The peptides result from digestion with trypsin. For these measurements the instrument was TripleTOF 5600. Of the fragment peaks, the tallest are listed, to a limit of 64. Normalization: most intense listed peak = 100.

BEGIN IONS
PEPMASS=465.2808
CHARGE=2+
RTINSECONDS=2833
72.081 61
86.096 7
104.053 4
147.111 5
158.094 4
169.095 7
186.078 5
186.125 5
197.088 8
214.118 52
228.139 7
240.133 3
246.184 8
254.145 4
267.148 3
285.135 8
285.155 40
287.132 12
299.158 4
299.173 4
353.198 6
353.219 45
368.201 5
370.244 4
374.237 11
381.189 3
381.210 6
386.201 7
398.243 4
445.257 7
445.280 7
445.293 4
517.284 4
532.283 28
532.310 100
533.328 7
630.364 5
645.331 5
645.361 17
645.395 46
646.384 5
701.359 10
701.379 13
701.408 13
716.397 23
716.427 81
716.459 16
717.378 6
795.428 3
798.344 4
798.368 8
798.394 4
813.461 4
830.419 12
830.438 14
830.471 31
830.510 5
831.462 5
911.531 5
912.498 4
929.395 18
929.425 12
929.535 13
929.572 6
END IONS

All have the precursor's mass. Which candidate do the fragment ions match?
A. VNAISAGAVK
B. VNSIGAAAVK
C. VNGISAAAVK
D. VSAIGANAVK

(A)
Series b and y, matched ions: 11 for A, 5 for B, 5 for C and 3 for D.

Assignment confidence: 99%
What each peak is:
y1 147.111
y2 246.184
y4 374.237
y5 445.280
y6 532.310
y7 645.395
y8 716.427
y9 830.471
b2 214.118
b3 285.155
b4 398.243
y9-NH3 813.461
b2-NH3 197.088
b3-H2O 267.148
b4-NH3 381.210
a2 186.125
a4 370.244
p 929.535
int(SAGA) 287.132
int(NAI) 299.173
int(NAIS) 386.201
imm V 72.081
imm L/I 86.096
y9 isotope 831.462